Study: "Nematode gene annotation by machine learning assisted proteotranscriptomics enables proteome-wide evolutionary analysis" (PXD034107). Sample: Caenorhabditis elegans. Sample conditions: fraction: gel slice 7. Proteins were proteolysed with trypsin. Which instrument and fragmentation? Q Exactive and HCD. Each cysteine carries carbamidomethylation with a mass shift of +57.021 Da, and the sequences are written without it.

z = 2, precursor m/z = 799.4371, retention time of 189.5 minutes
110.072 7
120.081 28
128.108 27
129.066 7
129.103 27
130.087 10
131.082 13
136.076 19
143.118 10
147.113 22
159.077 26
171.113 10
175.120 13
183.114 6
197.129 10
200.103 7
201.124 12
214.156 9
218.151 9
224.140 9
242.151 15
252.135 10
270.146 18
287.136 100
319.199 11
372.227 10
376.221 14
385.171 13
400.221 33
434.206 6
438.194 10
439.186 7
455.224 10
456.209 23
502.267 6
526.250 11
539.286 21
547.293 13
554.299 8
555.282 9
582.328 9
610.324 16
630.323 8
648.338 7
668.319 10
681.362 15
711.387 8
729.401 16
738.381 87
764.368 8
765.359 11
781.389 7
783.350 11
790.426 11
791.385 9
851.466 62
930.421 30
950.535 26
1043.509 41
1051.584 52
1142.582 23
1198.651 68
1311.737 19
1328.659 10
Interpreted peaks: 120.081 imm. F, 129.066 int GA, 129.103 y1-H2O, 130.087 y1-NH3, 131.082 a2, 136.076 imm. Y, 143.118 int LG-CO, 147.113 y1, 159.077 b2, 171.113 int LG, 200.103 int AQ, 201.124 y2-NH3, 214.156 int QI-CO, 218.151 y2, 242.151 int QI, 287.136 b3, 319.199 y3, 372.227 a4, 376.221 y4, 400.221 b4, 539.286 y5, 547.293 b5, 610.324 y6, 630.323 b6-H2O, 648.338 b6, 681.362 y7, 729.401 b7-H2O, 738.381 y8, 790.426 prec-H2O²⁺, 851.466 y9, 950.535 y10, 1051.584 y11, 1198.651 y12, 1311.737 y13
First choice: SAQIFTVLGAAYGTAK
Certainty: 0.99
Not ruled out: nothing close
Modifications: none | Monoisotopic mass: 1596.8512 Da | Error: +5.3 ppm | Explained intensity: 68% | Backbone bonds with an ion: 14 of 15 | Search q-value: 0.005 | Taxon: Caenorhabditis elegans